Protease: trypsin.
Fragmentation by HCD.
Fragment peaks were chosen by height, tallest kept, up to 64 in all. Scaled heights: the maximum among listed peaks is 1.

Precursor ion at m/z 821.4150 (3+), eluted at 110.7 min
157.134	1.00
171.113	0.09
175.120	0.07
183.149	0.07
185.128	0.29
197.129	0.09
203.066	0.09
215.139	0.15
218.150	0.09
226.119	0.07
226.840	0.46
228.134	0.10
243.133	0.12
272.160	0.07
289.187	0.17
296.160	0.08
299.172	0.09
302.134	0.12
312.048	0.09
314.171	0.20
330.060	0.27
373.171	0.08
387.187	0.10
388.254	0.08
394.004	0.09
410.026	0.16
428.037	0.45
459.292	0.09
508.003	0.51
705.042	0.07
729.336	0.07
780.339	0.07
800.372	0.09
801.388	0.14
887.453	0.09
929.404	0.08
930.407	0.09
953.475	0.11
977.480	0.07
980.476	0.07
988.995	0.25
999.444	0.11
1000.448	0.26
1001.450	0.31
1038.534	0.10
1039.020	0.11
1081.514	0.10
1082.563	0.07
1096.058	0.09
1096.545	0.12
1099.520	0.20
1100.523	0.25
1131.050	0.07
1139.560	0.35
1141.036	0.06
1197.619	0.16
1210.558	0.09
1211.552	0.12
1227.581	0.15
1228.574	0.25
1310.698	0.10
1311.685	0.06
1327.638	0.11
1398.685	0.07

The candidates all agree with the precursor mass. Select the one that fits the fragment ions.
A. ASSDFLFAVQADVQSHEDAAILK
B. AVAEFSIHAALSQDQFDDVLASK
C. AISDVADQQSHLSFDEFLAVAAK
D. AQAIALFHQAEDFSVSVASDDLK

Option: C; peptide: AISDVADQQSHLSFDEFLAVAAK. Matched b and y ions by option: 0 for A, 2 for B, 15 for C and 1 for D.

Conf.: 0.99
Peak assignments: 157.134 a2+; 185.128 b2+; 218.150 y2+; 272.160 b3+; 289.187 y3+; 302.134 internal-SDV; 373.171 internal-SDVA; 387.187 b4+; 388.254 y4+; 459.292 y5+; 800.372 b8+; 887.453 y16-NH3++; 953.475 y17++; 980.476 y18-NH3++; 988.995 y18++; 1038.534 y19++; 1096.058 y20++; 1131.050 y21-NH3++; 1139.560 y21++; 1197.619 y11+; 1310.698 y12+